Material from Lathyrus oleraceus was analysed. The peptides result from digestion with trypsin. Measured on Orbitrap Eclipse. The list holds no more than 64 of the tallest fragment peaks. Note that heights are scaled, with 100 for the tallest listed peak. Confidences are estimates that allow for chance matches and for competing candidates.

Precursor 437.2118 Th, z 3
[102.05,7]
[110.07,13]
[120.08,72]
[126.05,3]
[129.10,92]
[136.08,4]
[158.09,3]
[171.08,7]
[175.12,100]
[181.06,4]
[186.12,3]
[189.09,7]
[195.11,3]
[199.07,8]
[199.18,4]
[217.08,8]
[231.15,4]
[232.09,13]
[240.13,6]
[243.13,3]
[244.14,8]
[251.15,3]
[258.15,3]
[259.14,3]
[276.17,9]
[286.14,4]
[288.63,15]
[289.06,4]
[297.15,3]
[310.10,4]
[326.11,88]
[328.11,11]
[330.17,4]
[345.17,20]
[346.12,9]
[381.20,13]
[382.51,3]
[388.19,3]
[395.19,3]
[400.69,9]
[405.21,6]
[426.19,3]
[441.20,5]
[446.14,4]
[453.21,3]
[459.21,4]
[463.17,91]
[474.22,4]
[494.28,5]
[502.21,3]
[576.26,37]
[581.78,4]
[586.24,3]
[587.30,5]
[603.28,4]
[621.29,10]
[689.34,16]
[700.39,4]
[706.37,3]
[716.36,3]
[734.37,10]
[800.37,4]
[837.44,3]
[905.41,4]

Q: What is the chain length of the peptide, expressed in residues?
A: Residue count: 10.

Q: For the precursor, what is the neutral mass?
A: That works out to 1308.614 Da: (m/z − 1.00728) × 3.

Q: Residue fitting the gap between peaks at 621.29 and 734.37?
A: Delta = 113.08; match: leucine or isoleucine (L/I) (residue mass 113.08).

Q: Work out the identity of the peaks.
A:
ion	m/z
immonium E	102.05
immonium H	110.07
immonium F	120.08
y1-NH3	158.09
y1	175.12
ES-CO internal	189.09
ES-H2O internal	199.07
ES internal	217.08
y3^2+	232.09
KE-H2O internal	240.13
EL internal	243.13
IH internal	251.15
KE internal	258.15
b2-NH3	259.14
b2	276.17
y4^2+	288.63
HC(triox) internal	289.06
y2	326.11
ESE-H2O internal	328.11
SEL internal	330.17
y5^2+	345.17
ESE internal	346.12
b3-NH3	388.19
y6-H2O^2+	400.69
b3	405.21
y3-NH3	446.14
y7^2+	453.21
ESEL internal	459.21
y3	463.17
KESE internal	474.22
y4	576.26
y9^2+	581.78
b5-H2O	603.28
b5	621.29
y5	689.34
a6	706.37
b6-H2O	716.36
b6	734.37
y6-H2O	800.37
y7	905.41

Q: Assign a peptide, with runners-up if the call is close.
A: FKESELIHC(triox)R
Posterior probability: 90%

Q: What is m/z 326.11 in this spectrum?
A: That's y2 at m/z 326.11, in other words the last 2 residues (CR), charge 1+.

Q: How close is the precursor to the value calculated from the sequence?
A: We calculate m/z 437.2117, so the error is +0.3 ppm.